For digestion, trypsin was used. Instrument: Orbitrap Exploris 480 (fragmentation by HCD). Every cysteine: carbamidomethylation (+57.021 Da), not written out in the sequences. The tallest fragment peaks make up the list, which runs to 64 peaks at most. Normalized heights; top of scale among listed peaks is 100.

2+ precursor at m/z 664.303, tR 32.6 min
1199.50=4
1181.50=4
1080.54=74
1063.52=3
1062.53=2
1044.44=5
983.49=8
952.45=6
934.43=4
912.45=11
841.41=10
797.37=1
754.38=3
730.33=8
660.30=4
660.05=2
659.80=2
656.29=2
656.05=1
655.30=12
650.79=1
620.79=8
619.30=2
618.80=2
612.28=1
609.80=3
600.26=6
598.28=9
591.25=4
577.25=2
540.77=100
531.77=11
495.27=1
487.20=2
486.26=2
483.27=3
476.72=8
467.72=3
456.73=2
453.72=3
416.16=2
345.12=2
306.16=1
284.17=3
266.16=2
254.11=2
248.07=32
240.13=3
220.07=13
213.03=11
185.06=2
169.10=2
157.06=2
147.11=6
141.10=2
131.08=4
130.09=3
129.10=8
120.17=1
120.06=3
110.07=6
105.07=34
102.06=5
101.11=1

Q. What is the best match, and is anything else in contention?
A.
* SCPAASRPGCHK (99%)

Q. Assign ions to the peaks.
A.
  540.77 y10^2
  1080.54 y10
  248.07 b2
  220.07 a2
  655.30 precursor-H2O^2
  531.77 y10-H2O^2
  912.45 y8
  841.41 y7
  598.28 y5
  983.49 y9
  129.10 y1-H2O
  620.79 y11^2
  730.33 b7
  147.11 y1
  110.07 immonium H
  1044.44 b10
  1181.50 b11
  591.25 b11^2
  1063.52 y10-NH3
  284.17 y2
  754.38 y6
  130.09 y1-NH3
  240.13 int PAA
  483.27 int PAASR
  416.16 b4
  1062.53 y10-H2O
  169.10 int PA
  487.20 b5
  141.10 int PA-CO
  266.16 y2-H2O
  345.12 b3
  456.73 y8^2
  101.11 immonium K
  612.28 y11-NH3^2

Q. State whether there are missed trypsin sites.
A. None present.